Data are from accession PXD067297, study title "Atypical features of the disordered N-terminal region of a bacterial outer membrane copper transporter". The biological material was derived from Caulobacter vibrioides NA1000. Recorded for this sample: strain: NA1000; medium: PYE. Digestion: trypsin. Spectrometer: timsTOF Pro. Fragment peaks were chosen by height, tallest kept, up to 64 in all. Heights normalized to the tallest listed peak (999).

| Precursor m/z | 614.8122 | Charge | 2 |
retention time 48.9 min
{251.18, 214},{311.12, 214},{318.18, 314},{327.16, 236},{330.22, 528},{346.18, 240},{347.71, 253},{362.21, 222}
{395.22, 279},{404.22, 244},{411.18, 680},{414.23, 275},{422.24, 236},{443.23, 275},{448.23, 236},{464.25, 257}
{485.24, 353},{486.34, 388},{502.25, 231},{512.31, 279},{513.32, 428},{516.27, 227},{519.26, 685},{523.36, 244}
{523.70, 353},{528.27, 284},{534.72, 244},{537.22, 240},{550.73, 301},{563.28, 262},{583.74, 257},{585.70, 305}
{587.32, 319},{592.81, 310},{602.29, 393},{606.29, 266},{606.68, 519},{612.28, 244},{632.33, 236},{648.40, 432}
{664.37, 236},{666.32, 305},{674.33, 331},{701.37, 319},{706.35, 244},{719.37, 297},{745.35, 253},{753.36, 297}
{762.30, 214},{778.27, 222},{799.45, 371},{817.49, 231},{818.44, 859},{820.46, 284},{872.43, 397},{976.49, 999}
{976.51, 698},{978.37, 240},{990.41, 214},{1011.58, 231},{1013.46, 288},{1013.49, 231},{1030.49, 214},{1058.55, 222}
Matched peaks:
411.18	y4
872.43	y8
719.37	b7
818.44	b8
976.51	b10
753.36	y7-H2O
587.32	b6-H2O
701.37	b7-H2O
606.29	parent-NH3 2+
Peptide matches: {"ISGVTFNVTGFS": "moderate, 75%"}